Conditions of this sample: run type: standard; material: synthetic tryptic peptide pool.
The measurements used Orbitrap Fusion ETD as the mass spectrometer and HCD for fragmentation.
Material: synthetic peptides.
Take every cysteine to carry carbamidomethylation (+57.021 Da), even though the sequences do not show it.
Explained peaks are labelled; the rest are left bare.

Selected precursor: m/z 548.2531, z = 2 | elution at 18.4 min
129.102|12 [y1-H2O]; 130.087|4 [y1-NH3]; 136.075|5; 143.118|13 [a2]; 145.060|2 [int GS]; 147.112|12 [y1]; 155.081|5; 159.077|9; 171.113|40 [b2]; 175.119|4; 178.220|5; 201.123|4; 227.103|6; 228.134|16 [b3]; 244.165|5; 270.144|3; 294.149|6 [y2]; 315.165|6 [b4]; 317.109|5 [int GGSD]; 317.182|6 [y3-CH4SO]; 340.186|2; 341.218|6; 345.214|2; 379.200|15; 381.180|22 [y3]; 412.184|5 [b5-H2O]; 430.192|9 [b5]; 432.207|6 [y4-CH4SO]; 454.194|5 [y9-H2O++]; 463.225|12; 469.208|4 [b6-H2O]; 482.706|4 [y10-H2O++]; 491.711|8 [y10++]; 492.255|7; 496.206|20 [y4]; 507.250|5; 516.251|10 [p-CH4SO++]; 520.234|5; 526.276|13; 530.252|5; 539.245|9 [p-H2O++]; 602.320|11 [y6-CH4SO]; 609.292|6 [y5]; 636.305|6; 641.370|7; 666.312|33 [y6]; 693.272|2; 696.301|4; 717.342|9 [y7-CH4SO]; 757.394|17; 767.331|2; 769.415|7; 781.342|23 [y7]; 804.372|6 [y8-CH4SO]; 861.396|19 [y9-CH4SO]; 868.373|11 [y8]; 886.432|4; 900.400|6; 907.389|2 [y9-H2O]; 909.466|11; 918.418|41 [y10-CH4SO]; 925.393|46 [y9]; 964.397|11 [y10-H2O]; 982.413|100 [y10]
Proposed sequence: LGGSDGLDSM(ox)K (0.99)
Error: +0.2 ppm
Share of listed intensity explained: 75%
Cleavages seen: 10 of 10
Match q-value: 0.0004
Cleavage: one end was not made by the enzyme
Order taken from the database: none